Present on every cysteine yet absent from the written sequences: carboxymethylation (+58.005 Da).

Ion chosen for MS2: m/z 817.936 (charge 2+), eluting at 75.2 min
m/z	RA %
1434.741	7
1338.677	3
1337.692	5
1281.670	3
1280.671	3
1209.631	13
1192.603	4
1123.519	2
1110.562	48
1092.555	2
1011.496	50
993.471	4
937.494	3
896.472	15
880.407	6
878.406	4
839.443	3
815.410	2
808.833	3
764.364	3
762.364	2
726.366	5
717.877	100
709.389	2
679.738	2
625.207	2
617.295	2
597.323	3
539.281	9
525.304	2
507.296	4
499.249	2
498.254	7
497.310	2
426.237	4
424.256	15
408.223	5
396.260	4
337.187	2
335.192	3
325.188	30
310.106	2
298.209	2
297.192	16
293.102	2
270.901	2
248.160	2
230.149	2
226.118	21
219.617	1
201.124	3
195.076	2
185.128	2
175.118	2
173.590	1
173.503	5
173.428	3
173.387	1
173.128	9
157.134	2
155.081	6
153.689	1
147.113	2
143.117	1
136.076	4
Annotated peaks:
  136.076 immonium Y
  147.113 y1
  155.081 int(PG)
  173.128 a2
  201.124 b2
  226.118 int(PGA)
  230.149 y2-H2O
  248.160 y2
  325.188 int(PGAV)
  335.192 y3
  337.187 b4-H2O
  408.223 b5-H2O
  424.256 int(PGAVV)
  426.237 b5
  497.310 a6
  498.254 y4
  507.296 b6-H2O
  525.304 b6
  539.281 int(PGAVVN[+0.9840])
  597.323 y5
  717.877 y14²⁺
  726.366 y6
  839.443 y7
  896.472 y8
  1011.496 y9
  1092.555 y10-H2O
  1110.562 y10
  1192.603 y11-NH3
  1209.631 y11
  1280.671 y12
  1281.670 y12+i
  1337.692 y13
  1434.741 y14
Assignment: SLPGAVVN[+0.9840]GIEVYSTK
How sure: high, 99%
Modifications: deamidation on N8 | Calculated monoisotopic mass: 1633.8563 Da | Share of listed intensity explained: 80% | Bond coverage: 14 of 15 | Neutral mass: 1633.857 Da

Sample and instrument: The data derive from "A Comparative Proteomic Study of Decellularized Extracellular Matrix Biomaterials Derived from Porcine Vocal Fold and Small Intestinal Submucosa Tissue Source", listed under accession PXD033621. The sample comes from Sus scrofa. Enzyme: trypsin. The instrument used was Orbitrap Fusion.